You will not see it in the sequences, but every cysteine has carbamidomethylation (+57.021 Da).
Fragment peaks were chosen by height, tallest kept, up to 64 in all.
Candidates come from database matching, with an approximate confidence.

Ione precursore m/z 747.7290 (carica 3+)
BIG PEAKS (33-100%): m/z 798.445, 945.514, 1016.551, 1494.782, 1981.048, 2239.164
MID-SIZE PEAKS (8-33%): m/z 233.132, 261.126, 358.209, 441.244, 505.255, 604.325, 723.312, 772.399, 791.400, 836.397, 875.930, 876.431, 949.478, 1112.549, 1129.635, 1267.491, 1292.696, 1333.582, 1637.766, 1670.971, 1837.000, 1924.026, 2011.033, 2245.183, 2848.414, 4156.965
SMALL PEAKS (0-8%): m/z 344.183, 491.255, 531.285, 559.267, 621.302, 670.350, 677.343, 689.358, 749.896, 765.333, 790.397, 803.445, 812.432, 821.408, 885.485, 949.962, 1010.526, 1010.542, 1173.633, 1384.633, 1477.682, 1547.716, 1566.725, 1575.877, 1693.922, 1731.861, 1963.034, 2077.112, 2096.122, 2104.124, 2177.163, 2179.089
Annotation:
m/z 358.209: y3
m/z 798.445: y7
m/z 945.514: y8
m/z 1016.551: y9
m/z 1129.635: y10
m/z 1292.696: y11
m/z 1575.877: y14
m/z 1837.000: y17
m/z 1924.026: y18
m/z 261.126: b2
m/z 723.312: b8
m/z 836.397: b9
m/z 949.478: b10
m/z 1112.549: b11
m/z 2077.112: y20-17
m/z 772.399: b9-64
m/z 885.485: b10-64
m/z 233.132: a2
m/z 441.244: int. PTNK
Leading candidate: M(ox)IGSGGFGLIYLAFPTNKPNK
Reliability: very high, 99%
Runners-up: none close
Modified residues: oxidation on M1
Chemical formula: C104H161N25O28S
Calculated mass: 2240.1664 Da
Mass error: -0.5 ppm
Backbone bonds with an ion: 12 of 20
Source protein: Serine/threonine-protein kinase VRK2 (Vrk2, Q8BN21)
Position in protein: 34-54
Protein's organism: Mus musculus
Precursor neutral mass: 2240.165 Da

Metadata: Organism of origin: Mus musculus. Sample details: treatment: proximity-dependent biotinylation of Lima1 interactors; extract: anti-biotin antibody enrichment of biotinylated peptides. The protease here was trypsin. The peptides were measured on timsTOF Pro. Where isotope peaks gave a fragment's charge, it was converted to its singly charged m/z.